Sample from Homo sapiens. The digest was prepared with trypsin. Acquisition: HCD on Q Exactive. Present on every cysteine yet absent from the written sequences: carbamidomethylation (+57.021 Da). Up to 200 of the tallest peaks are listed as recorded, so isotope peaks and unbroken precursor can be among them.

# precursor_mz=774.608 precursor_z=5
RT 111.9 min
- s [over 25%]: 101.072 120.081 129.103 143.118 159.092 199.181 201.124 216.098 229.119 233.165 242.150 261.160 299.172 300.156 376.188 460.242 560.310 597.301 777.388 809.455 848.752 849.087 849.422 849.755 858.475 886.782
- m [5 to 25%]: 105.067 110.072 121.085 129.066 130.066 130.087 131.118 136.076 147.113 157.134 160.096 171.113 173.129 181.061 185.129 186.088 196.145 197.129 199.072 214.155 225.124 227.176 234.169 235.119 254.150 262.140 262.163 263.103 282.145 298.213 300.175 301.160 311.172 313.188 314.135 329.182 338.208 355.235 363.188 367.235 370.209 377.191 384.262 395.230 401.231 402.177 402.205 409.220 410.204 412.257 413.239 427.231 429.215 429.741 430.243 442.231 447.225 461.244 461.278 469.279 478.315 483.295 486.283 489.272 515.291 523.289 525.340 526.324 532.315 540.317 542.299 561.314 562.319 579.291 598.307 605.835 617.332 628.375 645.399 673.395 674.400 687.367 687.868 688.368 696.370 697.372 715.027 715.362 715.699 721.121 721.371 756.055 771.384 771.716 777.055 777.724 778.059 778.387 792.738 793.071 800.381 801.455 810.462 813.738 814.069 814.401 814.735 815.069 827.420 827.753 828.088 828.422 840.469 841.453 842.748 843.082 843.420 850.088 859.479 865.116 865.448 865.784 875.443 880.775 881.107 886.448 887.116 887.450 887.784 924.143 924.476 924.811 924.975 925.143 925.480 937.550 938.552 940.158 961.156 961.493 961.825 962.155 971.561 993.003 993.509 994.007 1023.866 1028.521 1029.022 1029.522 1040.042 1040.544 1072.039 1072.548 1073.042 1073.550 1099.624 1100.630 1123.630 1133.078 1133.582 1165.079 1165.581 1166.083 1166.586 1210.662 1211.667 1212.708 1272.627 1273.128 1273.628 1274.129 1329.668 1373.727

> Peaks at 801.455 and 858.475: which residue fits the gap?
Spacing 57.020 -> glycine (G), residue mass 57.021.

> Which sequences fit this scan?
1. LFDLALQGLQLLSQWSAHVM[+15.9949]EVYSWKLVHPTDK - 0.99

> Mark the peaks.
y1 +K = 147.113; y2 +D = 262.140; y3 +T = 363.188; y4 +P = 460.242; y5 +H = 597.301; y6 +V = 696.370; y7 +L = 809.455; y8 +K = 937.550; y8++ = 469.279; y8+++ = 313.188; y9 +W = 1123.630; y10 +S = 1210.662; y10++ = 605.835; y11 +Y = 1373.727; y11++ = 687.367; y15++ = 924.476; y16++ +H = 993.003; y17++ +A = 1028.521; y18++ +S = 1072.039; y18+++ = 715.027; y19++ +W = 1165.079; y19+++ = 777.055; y21++ +SQ = 1272.627; y21+++ = 848.752; y22+++ +L = 886.448; y23+++ +L = 924.143; b2 +LF = 261.160; b3 +D = 376.188; b4 +L = 489.272; b5 +A = 560.310; b6 +L = 673.395; b7 +Q = 801.455; b8 +G = 858.475; b9 +L = 971.561; b10 +Q = 1099.624; b11 +L = 1212.708; y1-H2O = 129.103; y1-NH3 = 130.087; y4-H2O = 442.231; y5-H2O = 579.291; y18-CH4SO++ = 1040.042; y19-CH4SO++ = 1133.078; b5-H2O = 542.299; b8-H2O = 840.469; b8-NH3 = 841.453; a2 = 233.165; a4 = 461.278; a5 = 532.315; a6 = 645.399; int(GL-CO) = 143.118; int(LA-CO) = 157.134; int(GL) = 171.113; int(LS-CO) = 173.129; int(LA) = 185.129; int(QG) = 186.088; int(LL-CO) = 199.181; int(LS) = 201.124; int(LQ-CO) = 214.155; int(SQ) = 216.098; int(LL) = 227.176; int(DL) = 229.119; int(HP) = 235.119; int(LQ) = 242.150; int(FD) = 263.103; int(LAL) = 298.213; int(LQG) = 299.172; int(DLA) = 300.156; int(LSQ-H2O) = 311.172; int(PTD) = 314.135; int(LSQ) = 329.182; int(LQL) = 355.235; int(ALQG) = 370.209; int(SQW) = 402.177; int(LQGL) = 412.257; int(DLAL) = 413.239; int(QGLQ) = 427.231; int(FDLA) = 447.225; int(KLVH) = 478.315; imm. Q = 101.072; imm. H = 110.072; imm. F = 120.081; imm. Y = 136.076; imm. W = 159.092; imm. F isotope = 121.085; imm. W isotope = 160.096; a2 isotope = 234.169; b2 isotope = 262.163; int(LQG) isotope = 300.175; int(DLA) isotope = 301.160; b3 isotope = 377.191; y4 isotope = 461.244; b5 isotope = 561.314; b5 2nd isotope = 562.319; y5 isotope = 598.307; b6 isotope = 674.400; y11++ isotope = 687.868; y11++ 2nd isotope = 688.368; y6 isotope = 697.372; y18+++ isotope = 715.362; y18+++ 2nd isotope = 715.699; y19+++ isotope = 777.388; y19+++ 2nd isotope = 777.724; y19+++ 3rd isotope = 778.059; y7 isotope = 810.462; y21+++ isotope = 849.087; y21+++ 2nd isotope = 849.422; y21+++ 3rd isotope = 849.755; b8 isotope = 859.479; y22+++ isotope = 886.782; y22+++ 2nd isotope = 887.116; y22+++ 3rd isotope = 887.450; y15++ isotope = 924.975; y15++ 2nd isotope = 925.480; y8 isotope = 938.552; y16++ isotope = 993.509; y16++ 2nd isotope = 994.007; y17++ isotope = 1029.022; y17++ 2nd isotope = 1029.522; y18-CH4SO++ isotope = 1040.544; y18++ isotope = 1072.548; y18++ 2nd isotope = 1073.042; y18++ 3rd isotope = 1073.550; b10 isotope = 1100.630; y19-CH4SO++ isotope = 1133.582; y19++ isotope = 1165.581; y19++ 2nd isotope = 1166.083; y19++ 3rd isotope = 1166.586; y10 isotope = 1211.667; y21++ isotope = 1273.128; y21++ 2nd isotope = 1273.628; y21++ 3rd isotope = 1274.129

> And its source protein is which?
Cytoplasmic FMR1-interacting protein 1 (CYFIP1, Q7L576), residues 390 to 422.

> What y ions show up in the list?
y1, y2, y3, y4, y5, y6, y7, y8, y9, y10, y11, y15, y16, y17, y18, y19, y21, y22 and y23.

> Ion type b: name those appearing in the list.
b2, b3, b4, b5, b6, b7, b8, b9, b10 and b11.